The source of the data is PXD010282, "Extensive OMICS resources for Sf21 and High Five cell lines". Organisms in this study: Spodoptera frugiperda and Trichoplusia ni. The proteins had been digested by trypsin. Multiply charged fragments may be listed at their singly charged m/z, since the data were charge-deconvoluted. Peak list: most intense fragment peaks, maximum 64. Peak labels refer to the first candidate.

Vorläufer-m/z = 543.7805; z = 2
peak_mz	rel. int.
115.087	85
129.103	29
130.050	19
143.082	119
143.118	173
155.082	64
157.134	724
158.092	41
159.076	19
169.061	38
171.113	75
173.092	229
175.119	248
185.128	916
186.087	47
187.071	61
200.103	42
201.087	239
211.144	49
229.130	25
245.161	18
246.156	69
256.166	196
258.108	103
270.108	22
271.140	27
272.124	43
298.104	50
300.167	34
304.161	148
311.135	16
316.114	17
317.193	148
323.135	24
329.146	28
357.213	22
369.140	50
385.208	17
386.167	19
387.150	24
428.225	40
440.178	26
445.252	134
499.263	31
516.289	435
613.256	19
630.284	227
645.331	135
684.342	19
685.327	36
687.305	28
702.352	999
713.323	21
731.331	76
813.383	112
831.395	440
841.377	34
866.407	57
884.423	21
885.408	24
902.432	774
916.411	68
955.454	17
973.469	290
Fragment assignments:
* 702.352 = y7
* 185.128 = b2
* 902.432 = y9
* 157.134 = a2
* 831.395 = y8
* 516.289 = y5
* 973.469 = y10
* 175.119 = y1
* 201.087 = internal AE
* 173.092 = internal AE-CO
* 256.166 = b3
* 317.193 = y3
* 645.331 = y6
* 445.252 = y4
* 143.082 = internal AA
* 813.383 = y8-H2O
* 258.108 = internal AEG
* 115.087 = internal AA-CO
* 246.156 = y2
* 187.071 = internal EG
* 298.104 = internal EGE-H2O
* 272.124 = internal AAE
* 200.103 = internal AQ
* 158.092 = y1-NH3
* 428.225 = y4-NH3
* 169.061 = internal EG-H2O
* 685.327 = y7-NH3
* 300.167 = y3-NH3
* 499.263 = y5-NH3
* 329.146 = internal EAQ
* 271.140 = internal AQA
* 229.130 = y2-NH3
* 387.150 = internal AEGE
* 885.408 = y9-NH3
* 357.213 = a4
* 884.423 = y9-H2O
* 159.076 = internal EG-CO
* 684.342 = y7-H2O
* 386.167 = internal GEAQ
* 955.454 = y10-H2O
* 385.208 = b4
* 316.114 = internal EGE
* 311.135 = internal EAQ-H2O
Proposed sequence: LAAEGEAQAAR [99%]
Calculated mass: 1085.5465 Da; Precursor error: -0.1 ppm; Intensity explained: 85%; Bond coverage: 10 of 10